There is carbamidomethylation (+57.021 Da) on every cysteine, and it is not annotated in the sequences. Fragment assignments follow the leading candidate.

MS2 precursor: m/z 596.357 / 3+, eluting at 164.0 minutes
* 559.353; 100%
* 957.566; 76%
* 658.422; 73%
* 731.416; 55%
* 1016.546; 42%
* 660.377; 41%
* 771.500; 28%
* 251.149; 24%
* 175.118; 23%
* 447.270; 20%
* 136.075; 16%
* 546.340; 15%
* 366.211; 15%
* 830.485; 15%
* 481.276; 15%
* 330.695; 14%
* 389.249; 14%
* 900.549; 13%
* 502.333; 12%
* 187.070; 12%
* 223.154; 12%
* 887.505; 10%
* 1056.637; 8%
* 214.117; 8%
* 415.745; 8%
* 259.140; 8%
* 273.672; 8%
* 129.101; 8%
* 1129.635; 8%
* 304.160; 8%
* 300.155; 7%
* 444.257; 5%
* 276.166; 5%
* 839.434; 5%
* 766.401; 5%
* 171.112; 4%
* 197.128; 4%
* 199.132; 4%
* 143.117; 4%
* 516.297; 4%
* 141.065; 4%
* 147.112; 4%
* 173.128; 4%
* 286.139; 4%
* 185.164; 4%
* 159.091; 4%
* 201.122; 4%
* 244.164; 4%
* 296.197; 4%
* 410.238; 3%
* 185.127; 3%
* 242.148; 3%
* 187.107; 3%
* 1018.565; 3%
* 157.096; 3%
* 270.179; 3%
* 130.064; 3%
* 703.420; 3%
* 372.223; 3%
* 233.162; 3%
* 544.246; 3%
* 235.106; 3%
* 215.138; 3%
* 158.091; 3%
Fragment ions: y1+ (175.118) | y2+ (276.166) | y3+ (389.249) | y4+ (502.333) | y5+ (559.353) | y6+ (658.422) | y7+ (771.500) | y8+ (900.549) | y9+ (957.566) | y10+ (1056.637) | b2+ (251.149) | b4+ (447.270) | b5+ (546.340) | b5++ (273.672) | b6+ (660.377) | b6++ (330.695) | b7+ (731.416) | b7++ (366.211) | b8+ (830.485) | b8++ (415.745) | b9+ (887.505) | b9++ (444.257) | b10+ (1016.546) | b11+ (1129.635) | y1-NH3+ (158.091) | y2-NH3+ (259.140) | y3-NH3+ (372.223) | a2+ (223.154) | a7+ (703.420) | internal VG-CO (129.101) | internal AV-CO (143.117) | internal VG (157.096) | internal AV (171.112) | internal GE (187.070) | internal PV (197.128) | internal VN (214.117) | internal IT (215.138) | internal IVG (270.179) | internal VGE (286.139) | internal PVV (296.197) | internal GEI (300.155) | internal PVVN (410.238) | internal PVVNA (481.276)
Top hit: HLPVVNAVGEIVGIITR [99%]
Molecular formula: C81H139N23O22; Calculated monoisotopic mass: 1786.0465 Da; Backbone bonds with an ion: 14 of 16; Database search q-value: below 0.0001; Observed mass: 1786.049 Da

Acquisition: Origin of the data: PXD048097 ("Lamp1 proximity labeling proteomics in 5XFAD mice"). In terms of species, the sample is from Mus musculus. Conditions of this sample: treatment: proximity labeling with Lamp1 bait. Enzymatic digestion was performed using trypsin. Acquisition: HCD on Q Exactive.